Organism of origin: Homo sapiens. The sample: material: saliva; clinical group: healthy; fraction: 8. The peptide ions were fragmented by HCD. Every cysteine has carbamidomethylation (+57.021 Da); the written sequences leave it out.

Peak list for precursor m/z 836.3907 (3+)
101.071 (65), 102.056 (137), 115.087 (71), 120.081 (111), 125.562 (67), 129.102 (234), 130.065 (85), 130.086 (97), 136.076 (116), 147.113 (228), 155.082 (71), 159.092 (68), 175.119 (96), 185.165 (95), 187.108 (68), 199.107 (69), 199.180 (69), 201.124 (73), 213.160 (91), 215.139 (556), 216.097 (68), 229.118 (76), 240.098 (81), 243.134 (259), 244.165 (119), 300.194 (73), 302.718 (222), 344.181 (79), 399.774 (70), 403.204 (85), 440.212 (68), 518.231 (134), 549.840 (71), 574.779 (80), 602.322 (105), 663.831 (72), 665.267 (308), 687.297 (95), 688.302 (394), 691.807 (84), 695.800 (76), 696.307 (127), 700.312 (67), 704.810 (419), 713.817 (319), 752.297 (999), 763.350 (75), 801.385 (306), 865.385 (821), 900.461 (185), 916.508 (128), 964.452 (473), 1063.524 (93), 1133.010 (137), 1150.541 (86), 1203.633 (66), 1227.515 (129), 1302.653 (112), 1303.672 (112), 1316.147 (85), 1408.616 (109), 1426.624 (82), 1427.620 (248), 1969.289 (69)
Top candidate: ELSQMQSHISDTSVVLSM(ox)DNNR
P(correct): 0.90
Modified residues: oxidation on M18 | Monoisotopic mass: 2506.1428 Da
Assigned peaks: y1 = 175.119; y3 = 403.204; y4 = 518.231; y5 = 665.267; y6 = 752.297; y7 = 865.385; y8 = 964.452; y9 = 1063.524; y10 = 1150.541; y20++ = 1133.010; b2 = 243.134; y6-CH4SO = 688.302; y7-CH4SO = 801.385; b4-H2O = 440.212; b13-H2O = 1426.624; b13-NH3 = 1427.620; b13-H2O++ = 713.817; b14-H2O++ = 763.350; a1 = 102.056; a2 = 215.139; VL-CO internal = 185.165; SV internal = 187.108; LS internal = 201.124; VL internal = 213.160; SQ internal = 216.097; Imm-Q = 101.071